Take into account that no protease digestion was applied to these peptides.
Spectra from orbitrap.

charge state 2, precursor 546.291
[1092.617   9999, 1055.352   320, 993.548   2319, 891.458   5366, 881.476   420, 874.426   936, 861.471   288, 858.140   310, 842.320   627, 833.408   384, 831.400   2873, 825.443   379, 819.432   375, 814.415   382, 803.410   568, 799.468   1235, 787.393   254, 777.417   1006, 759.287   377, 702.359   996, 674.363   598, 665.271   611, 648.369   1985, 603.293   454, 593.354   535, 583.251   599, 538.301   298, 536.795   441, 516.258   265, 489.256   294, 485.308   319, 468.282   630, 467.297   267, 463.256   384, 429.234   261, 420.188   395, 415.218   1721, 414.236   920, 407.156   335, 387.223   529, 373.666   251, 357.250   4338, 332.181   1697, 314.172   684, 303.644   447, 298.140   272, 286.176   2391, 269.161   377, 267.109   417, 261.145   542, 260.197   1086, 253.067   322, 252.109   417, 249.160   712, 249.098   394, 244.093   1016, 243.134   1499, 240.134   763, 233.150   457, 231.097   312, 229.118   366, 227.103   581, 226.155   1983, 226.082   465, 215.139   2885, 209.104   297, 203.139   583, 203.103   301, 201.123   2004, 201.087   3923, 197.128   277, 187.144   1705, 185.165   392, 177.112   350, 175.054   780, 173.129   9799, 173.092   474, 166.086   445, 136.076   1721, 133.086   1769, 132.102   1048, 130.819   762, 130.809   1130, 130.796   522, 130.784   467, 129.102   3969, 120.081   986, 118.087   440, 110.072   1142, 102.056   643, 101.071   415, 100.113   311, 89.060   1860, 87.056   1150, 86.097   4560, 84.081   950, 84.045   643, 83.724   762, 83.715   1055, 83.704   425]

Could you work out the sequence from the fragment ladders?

Precursor m/z 546.291 at 2+ works out to 1090.567 Da neutral mass.

Take water plus a proton (19.018) as the start and read the y series from the C-terminus:
y1 132.102: +113.084 = L/I
y2 260.197: +128.095 = K
y3 357.250: +97.053 = P
y4 485.308: +128.058 = Q
y5 648.369: +163.061 = Y
y6 777.417: +129.048 = E
y7 891.458: +114.041 = N
Gap from the last y ion to MH+: 200.12 = a gap that could be L/I + S, or T + V

Sequence with mass gaps: (200.12 Da)NEYQPKL. Mass does not tell L from I, so L stands for either.

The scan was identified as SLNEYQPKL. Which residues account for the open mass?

- SL: calculated 200.116, observed 200.12
The whole peptide comes to 1090.566 Da, against 1090.567 measured.

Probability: 0.99
Fragment ions: immonium E-H2O at 84.045; immonium K-NH3 at 84.081; immonium L/I at 86.097; immonium N at 87.056; immonium Q at 101.071; immonium E at 102.056; y(1) at 132.102; immonium Y at 136.076; a(2) at 173.129; b(2) at 201.123; y(2) at 260.197; b(3)-NH3 at 298.140; y(3) at 357.250; int. NEY at 407.156; y(4)-H2O at 467.297; y(4)-NH3 at 468.282; y(4) at 485.308; y(5) at 648.369; y(6) at 777.417; y(7)-NH3 at 874.426; y(7) at 891.458